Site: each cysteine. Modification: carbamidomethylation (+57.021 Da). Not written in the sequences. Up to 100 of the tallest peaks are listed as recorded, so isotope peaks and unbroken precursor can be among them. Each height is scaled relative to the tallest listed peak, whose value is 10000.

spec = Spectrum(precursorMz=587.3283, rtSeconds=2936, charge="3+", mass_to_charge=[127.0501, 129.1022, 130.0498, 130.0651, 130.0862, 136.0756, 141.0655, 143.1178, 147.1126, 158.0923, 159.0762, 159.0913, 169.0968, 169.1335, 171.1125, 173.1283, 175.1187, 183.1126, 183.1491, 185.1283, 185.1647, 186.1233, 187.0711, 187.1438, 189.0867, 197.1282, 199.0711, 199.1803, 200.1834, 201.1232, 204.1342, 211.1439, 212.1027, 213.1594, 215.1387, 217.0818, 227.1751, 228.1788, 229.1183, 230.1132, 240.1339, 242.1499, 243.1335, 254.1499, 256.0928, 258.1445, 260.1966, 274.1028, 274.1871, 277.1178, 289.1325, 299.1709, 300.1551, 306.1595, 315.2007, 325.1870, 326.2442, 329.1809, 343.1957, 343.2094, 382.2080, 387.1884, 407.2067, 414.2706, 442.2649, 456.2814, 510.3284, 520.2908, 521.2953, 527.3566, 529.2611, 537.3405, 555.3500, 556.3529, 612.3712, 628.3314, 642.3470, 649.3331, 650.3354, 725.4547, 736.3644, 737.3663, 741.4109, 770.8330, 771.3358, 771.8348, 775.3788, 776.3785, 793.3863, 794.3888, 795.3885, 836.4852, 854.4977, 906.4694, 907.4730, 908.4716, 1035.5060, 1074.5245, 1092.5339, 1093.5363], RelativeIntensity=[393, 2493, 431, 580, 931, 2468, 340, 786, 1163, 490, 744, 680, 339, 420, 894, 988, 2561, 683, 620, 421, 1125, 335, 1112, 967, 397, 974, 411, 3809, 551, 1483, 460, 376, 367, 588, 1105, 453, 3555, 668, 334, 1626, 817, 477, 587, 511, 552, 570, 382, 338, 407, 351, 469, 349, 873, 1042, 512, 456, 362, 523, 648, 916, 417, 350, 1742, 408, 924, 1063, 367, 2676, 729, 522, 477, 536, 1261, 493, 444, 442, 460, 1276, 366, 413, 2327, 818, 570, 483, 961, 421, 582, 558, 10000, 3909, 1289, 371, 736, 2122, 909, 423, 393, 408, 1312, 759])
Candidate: ILVTGALGQ(deam)IGSELTMR, 99%
Modified residues: deamidation on Q9; Mass error: +4.6 ppm; Intensity explained: 76%; Source protein: Nucleoside-diphosphate-sugar epimerase (SAMN05660923_00475, A0A1H2SM35); Measured neutral mass: 1758.963 Da; Residues the ladder does not order: T4-A6
Annotated peaks: TG-18 internal = 141.0655, LG-28 internal = 143.1178, y1-17 = 158.0923, TG internal = 159.0762, LG internal = 171.1125, VT-28 internal = 173.1283, y1 = 175.1187, VT-18 internal = 183.1126, AL internal = 185.1283, LV-28 internal = 185.1647, GQ(deam) internal = 187.0711, LT-28 internal = 187.1438, SE-28 internal = 189.0867, LT-18 internal = 197.1282, SE-18 internal = 199.0711, a2 = 199.1803, a2 iso1 = 200.1834, VT internal = 201.1232, TGA-18 internal = 212.1027, LV internal = 213.1594, LT internal = 215.1387, SE internal = 217.0818, b2 = 227.1751, b2 iso1 = 228.1788, TGA internal = 230.1132, VTG-18 internal = 240.1339, GAL internal = 242.1499, Q(deam)I internal = 243.1335, GSE-18 internal = 256.0928, VTG internal = 258.1445, GSE internal = 274.1028, y2-17 = 289.1325, GALG internal = 299.1709, LGQ(deam) internal = 300.1551, y2 = 306.1595, b3 = 326.2442, VTGA internal = 329.1809, TGAL internal = 343.1957, Q(deam)IGS internal = 387.1884, y3 = 407.2067, y4 = 520.2908, y4 iso1 = 521.2953, a6 = 527.3566, b6-18 = 537.3405, b6 = 555.3500, b6 iso1 = 556.3529, y5 = 649.3331, y5 iso1 = 650.3354, b8 = 725.4547, y6 = 736.3644, y6 iso1 = 737.3663, y7-18 = 775.3788, y7-18 iso1 = 776.3785, y7 = 793.3863, y7 iso1 = 794.3888, y7 iso2 = 795.3885, b9-18 = 836.4852, b9 = 854.4977, y8 = 906.4694, y8 iso1 = 907.4730, y8 iso2 = 908.4716, y9 = 1035.5060, y10-18 = 1074.5245, y10 = 1092.5339, y10 iso1 = 1093.5363

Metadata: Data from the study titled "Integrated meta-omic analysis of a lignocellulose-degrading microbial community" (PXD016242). Conditions of this sample: organism: SEM1b microbial consortium (Ruminiclostridium thermocellum, Coprothermobacter proteolyticus, Methanothermobacter thermautotrophicus and others); material: cells from culture; medium: spruce cellulose medium; time: 13 h. Cleavage enzyme: trypsin. The instrument in this experiment was Q Exactive; ions were fragmented by HCD.